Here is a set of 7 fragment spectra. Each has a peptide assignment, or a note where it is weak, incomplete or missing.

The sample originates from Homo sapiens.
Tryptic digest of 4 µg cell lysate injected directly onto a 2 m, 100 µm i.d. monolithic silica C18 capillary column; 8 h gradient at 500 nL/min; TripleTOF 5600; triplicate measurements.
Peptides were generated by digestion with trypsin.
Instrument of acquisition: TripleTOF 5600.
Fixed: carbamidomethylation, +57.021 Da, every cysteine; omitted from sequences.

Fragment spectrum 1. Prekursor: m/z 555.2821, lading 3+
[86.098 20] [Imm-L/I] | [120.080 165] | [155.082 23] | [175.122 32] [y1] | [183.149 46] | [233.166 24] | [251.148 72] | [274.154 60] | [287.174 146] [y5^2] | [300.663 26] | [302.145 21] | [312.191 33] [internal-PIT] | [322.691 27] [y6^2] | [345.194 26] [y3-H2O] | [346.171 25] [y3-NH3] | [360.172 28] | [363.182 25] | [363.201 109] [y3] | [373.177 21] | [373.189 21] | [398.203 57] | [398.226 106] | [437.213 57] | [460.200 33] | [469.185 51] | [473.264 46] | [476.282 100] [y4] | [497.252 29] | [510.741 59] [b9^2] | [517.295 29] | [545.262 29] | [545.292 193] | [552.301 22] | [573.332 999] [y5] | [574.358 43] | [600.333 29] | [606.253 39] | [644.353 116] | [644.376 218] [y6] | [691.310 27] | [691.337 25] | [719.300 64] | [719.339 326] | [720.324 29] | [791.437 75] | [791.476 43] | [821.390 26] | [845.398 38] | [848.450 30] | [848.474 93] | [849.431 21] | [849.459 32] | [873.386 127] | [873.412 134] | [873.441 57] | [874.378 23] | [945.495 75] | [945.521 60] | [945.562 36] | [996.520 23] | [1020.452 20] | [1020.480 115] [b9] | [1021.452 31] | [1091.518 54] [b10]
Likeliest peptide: ELSSMKICAAPITSR - 0.45; alternatively ELSSMKICAAIPTSR - 0.20
The peaks leave doubt about the order of one residue pair.

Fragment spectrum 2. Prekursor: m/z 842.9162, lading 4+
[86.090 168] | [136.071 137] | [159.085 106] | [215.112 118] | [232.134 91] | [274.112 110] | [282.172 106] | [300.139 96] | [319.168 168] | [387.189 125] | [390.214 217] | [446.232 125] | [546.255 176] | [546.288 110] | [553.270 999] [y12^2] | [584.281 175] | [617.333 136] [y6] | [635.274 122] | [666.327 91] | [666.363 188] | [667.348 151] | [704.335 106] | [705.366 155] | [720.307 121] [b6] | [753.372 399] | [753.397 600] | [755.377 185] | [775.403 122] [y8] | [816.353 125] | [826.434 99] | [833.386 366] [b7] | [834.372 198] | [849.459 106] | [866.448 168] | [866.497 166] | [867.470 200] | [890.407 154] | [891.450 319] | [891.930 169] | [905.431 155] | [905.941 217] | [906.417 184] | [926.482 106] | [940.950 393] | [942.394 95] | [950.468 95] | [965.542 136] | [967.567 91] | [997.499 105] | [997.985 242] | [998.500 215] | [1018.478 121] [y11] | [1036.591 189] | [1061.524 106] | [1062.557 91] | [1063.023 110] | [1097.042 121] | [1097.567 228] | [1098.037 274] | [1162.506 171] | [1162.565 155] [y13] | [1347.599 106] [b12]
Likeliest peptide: CLFGNQICGEPAILLYDELGSGADASATQAAR - 0.90

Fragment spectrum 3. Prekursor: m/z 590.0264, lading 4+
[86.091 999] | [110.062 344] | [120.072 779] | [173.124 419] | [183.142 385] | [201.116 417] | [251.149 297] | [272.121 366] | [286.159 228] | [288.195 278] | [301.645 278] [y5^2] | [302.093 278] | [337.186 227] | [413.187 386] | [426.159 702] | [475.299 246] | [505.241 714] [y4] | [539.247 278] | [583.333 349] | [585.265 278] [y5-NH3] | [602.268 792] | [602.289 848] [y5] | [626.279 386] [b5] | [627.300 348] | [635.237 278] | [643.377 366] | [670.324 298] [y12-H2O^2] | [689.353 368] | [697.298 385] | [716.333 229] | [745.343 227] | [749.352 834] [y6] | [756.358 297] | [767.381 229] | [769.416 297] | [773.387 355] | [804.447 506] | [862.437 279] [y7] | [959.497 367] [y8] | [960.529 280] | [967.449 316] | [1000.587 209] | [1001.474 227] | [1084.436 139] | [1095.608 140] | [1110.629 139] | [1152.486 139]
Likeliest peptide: TVYFDFQVGEDPPLFPSENR - 0.90

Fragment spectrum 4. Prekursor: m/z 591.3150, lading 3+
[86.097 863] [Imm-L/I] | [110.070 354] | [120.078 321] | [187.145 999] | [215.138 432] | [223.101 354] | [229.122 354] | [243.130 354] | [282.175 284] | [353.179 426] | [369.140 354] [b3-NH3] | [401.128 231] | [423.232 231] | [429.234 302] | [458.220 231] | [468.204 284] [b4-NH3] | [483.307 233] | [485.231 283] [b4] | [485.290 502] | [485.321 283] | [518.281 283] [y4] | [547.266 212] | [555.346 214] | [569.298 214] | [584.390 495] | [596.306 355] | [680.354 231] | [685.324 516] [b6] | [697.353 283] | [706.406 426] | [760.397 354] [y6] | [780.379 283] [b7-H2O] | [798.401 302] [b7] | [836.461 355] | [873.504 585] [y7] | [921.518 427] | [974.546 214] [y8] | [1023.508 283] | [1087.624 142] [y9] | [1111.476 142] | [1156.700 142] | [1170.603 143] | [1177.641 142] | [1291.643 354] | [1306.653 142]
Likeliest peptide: QQEVEAITLELEELK - 0.90

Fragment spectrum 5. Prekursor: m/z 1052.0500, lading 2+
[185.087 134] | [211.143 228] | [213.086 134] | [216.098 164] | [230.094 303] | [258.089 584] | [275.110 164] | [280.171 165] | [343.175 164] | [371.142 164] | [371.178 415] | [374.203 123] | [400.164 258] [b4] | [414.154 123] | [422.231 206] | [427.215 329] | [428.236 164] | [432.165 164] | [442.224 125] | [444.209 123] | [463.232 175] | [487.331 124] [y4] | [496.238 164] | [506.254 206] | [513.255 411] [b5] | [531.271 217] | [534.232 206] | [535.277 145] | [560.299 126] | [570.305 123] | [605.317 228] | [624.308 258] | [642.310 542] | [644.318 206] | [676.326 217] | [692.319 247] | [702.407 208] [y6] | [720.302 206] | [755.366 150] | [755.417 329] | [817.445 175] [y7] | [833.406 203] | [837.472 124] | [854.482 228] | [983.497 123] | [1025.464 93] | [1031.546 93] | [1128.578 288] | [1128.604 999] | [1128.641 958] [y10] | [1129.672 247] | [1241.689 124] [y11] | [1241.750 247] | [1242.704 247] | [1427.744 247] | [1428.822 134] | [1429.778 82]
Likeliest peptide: AAPCIYWLPLTDSQIVQK - 0.90

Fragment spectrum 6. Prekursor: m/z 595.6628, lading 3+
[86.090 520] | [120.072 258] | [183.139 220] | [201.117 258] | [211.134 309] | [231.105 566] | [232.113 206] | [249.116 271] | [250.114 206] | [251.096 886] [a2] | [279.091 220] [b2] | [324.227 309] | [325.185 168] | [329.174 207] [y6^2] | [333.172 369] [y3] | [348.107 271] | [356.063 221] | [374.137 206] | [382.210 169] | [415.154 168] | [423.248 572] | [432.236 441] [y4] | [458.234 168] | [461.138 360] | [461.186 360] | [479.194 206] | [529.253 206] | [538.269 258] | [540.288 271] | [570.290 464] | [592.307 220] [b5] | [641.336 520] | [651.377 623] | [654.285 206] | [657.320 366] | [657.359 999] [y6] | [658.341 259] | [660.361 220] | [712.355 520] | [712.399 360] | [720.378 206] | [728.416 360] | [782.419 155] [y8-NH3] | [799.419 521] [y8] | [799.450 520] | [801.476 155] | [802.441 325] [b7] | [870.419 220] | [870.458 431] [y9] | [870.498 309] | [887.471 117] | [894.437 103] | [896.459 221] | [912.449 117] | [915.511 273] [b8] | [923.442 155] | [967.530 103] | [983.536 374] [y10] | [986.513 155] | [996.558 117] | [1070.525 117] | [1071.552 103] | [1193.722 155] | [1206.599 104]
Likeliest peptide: DYSLLPLLAAAPQVGEK - 0.90

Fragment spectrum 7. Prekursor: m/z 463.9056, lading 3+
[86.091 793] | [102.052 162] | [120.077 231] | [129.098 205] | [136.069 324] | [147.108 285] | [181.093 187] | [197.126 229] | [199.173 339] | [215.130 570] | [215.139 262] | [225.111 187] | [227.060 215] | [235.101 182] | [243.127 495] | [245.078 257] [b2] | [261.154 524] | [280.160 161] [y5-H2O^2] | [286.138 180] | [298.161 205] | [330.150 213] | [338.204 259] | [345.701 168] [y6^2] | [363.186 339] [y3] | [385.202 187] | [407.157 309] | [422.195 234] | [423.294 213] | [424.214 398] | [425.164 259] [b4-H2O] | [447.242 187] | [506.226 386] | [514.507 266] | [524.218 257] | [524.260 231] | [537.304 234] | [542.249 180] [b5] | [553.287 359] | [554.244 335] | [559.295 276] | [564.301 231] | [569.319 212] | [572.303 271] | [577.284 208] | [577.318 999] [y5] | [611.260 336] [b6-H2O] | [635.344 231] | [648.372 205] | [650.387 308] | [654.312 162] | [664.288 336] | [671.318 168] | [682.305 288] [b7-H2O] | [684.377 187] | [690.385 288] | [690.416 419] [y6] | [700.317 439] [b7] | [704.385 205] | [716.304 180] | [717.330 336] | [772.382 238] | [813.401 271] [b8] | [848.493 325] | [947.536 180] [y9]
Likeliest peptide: EDPTVSALLTSEK - 0.99